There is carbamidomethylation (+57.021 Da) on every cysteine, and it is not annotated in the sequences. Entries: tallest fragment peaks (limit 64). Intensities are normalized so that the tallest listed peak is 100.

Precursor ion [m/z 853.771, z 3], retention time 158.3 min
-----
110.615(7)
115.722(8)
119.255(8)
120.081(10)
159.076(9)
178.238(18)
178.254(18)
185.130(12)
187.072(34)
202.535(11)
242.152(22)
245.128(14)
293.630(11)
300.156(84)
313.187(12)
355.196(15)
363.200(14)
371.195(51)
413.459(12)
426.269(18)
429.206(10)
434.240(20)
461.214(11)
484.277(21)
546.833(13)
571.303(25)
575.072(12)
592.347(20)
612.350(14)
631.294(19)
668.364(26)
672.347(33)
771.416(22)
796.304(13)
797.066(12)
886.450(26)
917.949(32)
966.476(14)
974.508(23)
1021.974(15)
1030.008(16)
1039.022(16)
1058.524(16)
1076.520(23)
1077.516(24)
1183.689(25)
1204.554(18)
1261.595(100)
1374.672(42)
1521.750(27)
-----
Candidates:
1. DALALQIANQFIGQW[Trp->Kynurenin]DVTHATSR (90%)
Modified residues: oxidation to kynurenine on W15; Calculated mass: 2558.2877 Da; Intensity explained: 67%; Cleavages seen: 16 of 22; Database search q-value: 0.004; Protein: Cytochrome b-c1 complex subunit 1, mitochondrial (ucr-1, P98080); Protein's organism: Caenorhabditis elegans; Residues whose order the peaks leave open: D1-A2, Q6-I7, A8-Q10, T21-R23
Fragment matches: 120.081: F immonium, 159.076: a2, 185.130: AL internal, 187.072: b2, 242.152: LQ internal, 245.128: y2-NH3, 300.156: b3, 313.187: ALQ internal, 363.200: y3, 371.195: b4, 434.240: y4, 461.214: ANQF internal, 484.277: b5, 571.303: y5, 631.294: y11(2+), 672.347: y6, 771.416: y7, 886.450: y8, 917.949: y16(2+), 1030.008: y18-NH3(2+), 1076.520: y9, 1077.516: y9+i, 1204.554: y10, 1261.595: y11, 1374.672: y12, 1521.750: y13

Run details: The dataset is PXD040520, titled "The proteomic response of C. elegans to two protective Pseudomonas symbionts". Sample from Caenorhabditis elegans. Sample conditions: material: whole body; genotype: wild type; treatment: Escherichia coli OP50 (control); time: 12 h post L4 (young adult); medium: peptone-free medium plates. Protein digestion was performed with trypsin. Acquisition: HCD on Orbitrap Fusion Lumos.